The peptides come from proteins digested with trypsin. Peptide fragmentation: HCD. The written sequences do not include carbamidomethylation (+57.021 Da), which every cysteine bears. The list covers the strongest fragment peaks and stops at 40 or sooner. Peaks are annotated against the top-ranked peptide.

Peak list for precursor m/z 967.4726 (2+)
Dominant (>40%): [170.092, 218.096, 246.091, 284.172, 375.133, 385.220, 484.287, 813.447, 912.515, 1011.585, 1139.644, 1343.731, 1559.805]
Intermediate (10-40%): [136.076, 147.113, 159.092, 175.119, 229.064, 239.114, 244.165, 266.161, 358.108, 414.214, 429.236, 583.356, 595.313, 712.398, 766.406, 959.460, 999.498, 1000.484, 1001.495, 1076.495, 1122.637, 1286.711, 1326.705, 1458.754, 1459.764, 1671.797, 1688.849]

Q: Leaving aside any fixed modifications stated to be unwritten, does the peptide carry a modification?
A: Nope.

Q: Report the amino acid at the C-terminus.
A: Lysine, symbol K.

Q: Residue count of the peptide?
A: Its length is 17 residues.

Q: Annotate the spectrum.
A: y1 147.113; y2 284.172; y3 385.220; y4 484.287; y5 583.356; y6 712.398; y7 813.447; y8 912.515; y9 1011.585; y10 1139.644; y11 1286.711; y12 1343.731; y13 1458.754; y14 1559.805; y15 1688.849; b2 246.091; b3 375.133; y2-H2O 266.161; y12-NH3 1326.705; b2-NH3 229.064; b3-NH3 358.108; a2 218.096; TH internal 239.114; VVTE internal 429.236; y13 isotope 1459.764

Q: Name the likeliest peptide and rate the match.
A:
  NMETDGFQVVTEVVTHK | 99%

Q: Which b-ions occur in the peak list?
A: b2 and b3.

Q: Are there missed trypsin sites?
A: No, none.